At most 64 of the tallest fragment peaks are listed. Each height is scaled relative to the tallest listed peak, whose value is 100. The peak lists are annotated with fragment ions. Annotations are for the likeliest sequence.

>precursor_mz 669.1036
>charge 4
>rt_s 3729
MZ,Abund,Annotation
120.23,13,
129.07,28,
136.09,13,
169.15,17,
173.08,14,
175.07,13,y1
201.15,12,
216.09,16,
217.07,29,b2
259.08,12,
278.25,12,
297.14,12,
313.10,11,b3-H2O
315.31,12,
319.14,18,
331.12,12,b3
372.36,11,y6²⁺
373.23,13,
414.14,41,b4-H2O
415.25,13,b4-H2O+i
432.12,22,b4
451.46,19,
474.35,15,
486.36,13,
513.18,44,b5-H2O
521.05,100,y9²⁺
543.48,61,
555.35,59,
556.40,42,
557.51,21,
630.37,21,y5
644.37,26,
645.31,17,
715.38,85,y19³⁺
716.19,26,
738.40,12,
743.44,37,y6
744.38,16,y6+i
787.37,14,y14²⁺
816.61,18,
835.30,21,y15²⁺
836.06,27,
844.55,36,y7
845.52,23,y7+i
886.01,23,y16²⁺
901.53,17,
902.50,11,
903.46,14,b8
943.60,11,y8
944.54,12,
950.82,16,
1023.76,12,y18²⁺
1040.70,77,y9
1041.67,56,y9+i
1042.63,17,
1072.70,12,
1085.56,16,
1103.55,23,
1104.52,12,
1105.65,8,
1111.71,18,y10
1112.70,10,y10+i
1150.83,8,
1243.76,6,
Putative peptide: TDNTVPFKTPSNEMAPVTIDLVKR
Certainty: 99%
Mods: none; Formula: C117H193N31O38S; Calculated mass: 2672.3844 Da; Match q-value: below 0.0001; Species: Mus musculus; Order not shown by the fragments: T1-D2, F7-K8, S11-M14, D20-K23

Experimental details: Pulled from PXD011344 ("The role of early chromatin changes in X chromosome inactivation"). The analysed material came from Mus musculus. Experimental condition: strain: TX1072 female embryonic stem cell line or derived clone; material: embryonic stem cell nuclear extract; extract: anti-FLAG immunoprecipitation, on-bead digest. The digest was prepared with trypsin. Fragment spectra were generated by HCD and measured on Orbitrap Fusion. Low-resolution MS/MS; allow 0.5 m/z on fragment masses.